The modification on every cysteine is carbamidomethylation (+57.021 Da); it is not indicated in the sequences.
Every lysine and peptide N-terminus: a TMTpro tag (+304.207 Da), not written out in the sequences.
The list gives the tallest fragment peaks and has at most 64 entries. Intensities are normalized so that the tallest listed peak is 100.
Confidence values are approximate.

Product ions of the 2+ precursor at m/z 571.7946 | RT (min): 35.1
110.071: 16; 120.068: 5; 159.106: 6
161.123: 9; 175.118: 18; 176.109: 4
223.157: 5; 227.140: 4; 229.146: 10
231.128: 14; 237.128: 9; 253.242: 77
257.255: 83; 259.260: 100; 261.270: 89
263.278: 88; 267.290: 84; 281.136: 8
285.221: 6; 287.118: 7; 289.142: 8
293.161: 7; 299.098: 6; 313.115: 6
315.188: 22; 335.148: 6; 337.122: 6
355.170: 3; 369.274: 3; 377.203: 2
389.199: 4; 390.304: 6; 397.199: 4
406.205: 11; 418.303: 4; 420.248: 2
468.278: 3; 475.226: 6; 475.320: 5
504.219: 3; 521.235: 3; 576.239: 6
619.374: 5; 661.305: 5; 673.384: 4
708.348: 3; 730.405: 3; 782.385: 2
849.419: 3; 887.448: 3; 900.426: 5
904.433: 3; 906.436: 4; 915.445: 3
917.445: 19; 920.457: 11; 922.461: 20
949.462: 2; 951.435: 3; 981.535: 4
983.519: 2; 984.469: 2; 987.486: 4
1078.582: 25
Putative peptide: IGM(+15.99)DGSSR
P(correct): 90%
Molecular formula: C39[13C]7H80N12[15N]2O17S; Monoisotopic mass: 1141.5722 Da; Explained intensity: 6%; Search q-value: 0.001; Observed mass: 1141.575 Da; Stretches of unproven order: G5-S7
Fragment matches:
110.071: 16 (none); 120.068: 5 (none); 159.106: 6 (none)
161.123: 9 (none); 175.118: 18 (y1); 176.109: 4 (none)
223.157: 5 (none); 227.140: 4 (none); 229.146: 10 (none)
231.128: 14 (none); 237.128: 9 (none); 253.242: 77 (none)
257.255: 83 (none); 259.260: 100 (none); 261.270: 89 (none)
263.278: 88 (none); 267.290: 84 (none); 281.136: 8 (none)
285.221: 6 (none); 287.118: 7 (none); 289.142: 8 (none)
293.161: 7 (none); 299.098: 6 (none); 313.115: 6 (none)
315.188: 22 (none); 335.148: 6 (none); 337.122: 6 (none)
355.170: 3 (none); 369.274: 3 (none); 377.203: 2 (none)
389.199: 4 (none); 390.304: 6 (a1); 397.199: 4 (none)
406.205: 11 (y4); 418.303: 4 (b1); 420.248: 2 (none)
468.278: 3 (none); 475.226: 6 (none); 475.320: 5 (b2)
504.219: 3 (none); 521.235: 3 (y5); 576.239: 6 (none)
619.374: 5 (none); 661.305: 5 (none); 673.384: 4 (b4-CH4SO)
708.348: 3 (none); 730.405: 3 (b5-CH4SO); 782.385: 2 (none)
849.419: 3 (none); 887.448: 3 (none); 900.426: 5 (none)
904.433: 3 (none); 906.436: 4 (none); 915.445: 3 (none)
917.445: 19 (none); 920.457: 11 (none); 922.461: 20 (none)
949.462: 2 (none); 951.435: 3 (none); 981.535: 4 (none)
983.519: 2 (none); 984.469: 2 (none); 987.486: 4 (none)
1078.582: 25 (none)

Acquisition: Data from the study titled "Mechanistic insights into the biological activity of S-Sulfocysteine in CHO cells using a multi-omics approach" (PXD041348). The sample was sourced from Cricetulus griseus. Sample conditions: run type: fraction series; strain: CHO-K1 GS; material: cells; extract: tryptic peptides, high pH reversed-phase fraction; fraction: fraction 2. Digest: trypsin. Instrument of acquisition: timsTOF Pro.